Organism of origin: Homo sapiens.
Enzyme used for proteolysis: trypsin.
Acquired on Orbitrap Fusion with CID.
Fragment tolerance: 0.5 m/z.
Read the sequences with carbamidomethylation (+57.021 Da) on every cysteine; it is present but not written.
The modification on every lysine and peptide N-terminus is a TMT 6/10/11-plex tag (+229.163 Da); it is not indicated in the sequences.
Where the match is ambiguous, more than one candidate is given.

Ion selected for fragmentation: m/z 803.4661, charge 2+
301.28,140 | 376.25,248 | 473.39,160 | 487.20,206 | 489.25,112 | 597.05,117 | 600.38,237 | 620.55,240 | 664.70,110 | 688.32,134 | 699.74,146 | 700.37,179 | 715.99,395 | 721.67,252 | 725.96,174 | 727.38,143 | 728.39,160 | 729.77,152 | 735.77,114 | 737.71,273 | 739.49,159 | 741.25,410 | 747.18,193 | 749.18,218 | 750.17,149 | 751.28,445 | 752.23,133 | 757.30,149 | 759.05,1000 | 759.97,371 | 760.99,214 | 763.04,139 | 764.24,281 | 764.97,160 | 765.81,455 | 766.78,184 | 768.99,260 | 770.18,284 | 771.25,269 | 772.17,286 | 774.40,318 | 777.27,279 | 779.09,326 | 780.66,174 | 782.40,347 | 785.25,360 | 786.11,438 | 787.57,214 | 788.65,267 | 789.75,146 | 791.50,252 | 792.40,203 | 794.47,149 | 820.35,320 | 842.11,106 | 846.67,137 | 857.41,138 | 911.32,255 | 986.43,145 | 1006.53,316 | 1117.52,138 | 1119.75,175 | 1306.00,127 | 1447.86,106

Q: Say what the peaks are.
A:
376.25 y1
489.25 y2
620.55 y3
749.18 y4
820.35 y5
1006.53 y6
1119.75 y7
301.28 b1
487.20 b2
600.38 b3
857.41 b5
986.43 b6
1117.52 b7
794.47 precursor-H2O²⁺

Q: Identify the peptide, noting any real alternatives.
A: AWLWAEMLK
Confidence in the match: very high, 99%

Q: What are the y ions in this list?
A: y1, y2, y3, y4, y5, y6 and y7.

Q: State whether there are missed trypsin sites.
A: It has none.

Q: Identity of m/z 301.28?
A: The peak at m/z 301.28 is b1: the first residue (A), charge 1+.